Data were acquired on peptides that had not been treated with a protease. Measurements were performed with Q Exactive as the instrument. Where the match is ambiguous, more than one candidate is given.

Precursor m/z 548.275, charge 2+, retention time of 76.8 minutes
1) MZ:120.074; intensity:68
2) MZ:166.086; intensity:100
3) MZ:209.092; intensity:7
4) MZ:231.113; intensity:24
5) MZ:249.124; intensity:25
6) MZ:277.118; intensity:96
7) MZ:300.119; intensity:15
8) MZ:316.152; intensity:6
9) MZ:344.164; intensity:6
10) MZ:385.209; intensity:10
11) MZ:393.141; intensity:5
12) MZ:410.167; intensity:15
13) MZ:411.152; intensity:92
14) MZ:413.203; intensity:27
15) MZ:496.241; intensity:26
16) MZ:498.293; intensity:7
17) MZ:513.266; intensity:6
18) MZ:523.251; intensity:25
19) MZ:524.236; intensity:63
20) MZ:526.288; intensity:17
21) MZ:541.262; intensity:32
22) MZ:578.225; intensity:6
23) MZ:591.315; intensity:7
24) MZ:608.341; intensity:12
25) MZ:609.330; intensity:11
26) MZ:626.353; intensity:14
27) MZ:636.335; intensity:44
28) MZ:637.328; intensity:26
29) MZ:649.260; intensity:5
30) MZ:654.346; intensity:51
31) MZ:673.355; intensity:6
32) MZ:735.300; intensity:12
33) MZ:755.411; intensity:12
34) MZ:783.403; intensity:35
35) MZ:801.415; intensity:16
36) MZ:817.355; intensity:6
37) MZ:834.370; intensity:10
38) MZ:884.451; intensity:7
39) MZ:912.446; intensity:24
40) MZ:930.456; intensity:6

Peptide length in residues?
Residues: 9.

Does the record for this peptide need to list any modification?
No, none to report.

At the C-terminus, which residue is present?
Phenylalanine (F)

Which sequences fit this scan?
#1 QPSDLIFEF (99%)

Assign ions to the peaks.
166.09: y1
209.09: b2-NH3
277.12: y2-H2O
300.12: internal PSD
316.15: internal SDL
410.17: b4-H2O
411.15: b4-NH3
413.20: internal PSDL
513.27: a5
523.25: b5-H2O
524.24: b5-NH3
526.29: internal PSDLI
541.26: b5
626.35: a6
636.34: b6-H2O
654.35: b6
673.36: internal PSDLIF
801.42: b7
912.45: b8-H2O
930.46: b8

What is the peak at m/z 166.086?
m/z 166.086 is identified as y1, representing the last residue (F), charge 1+.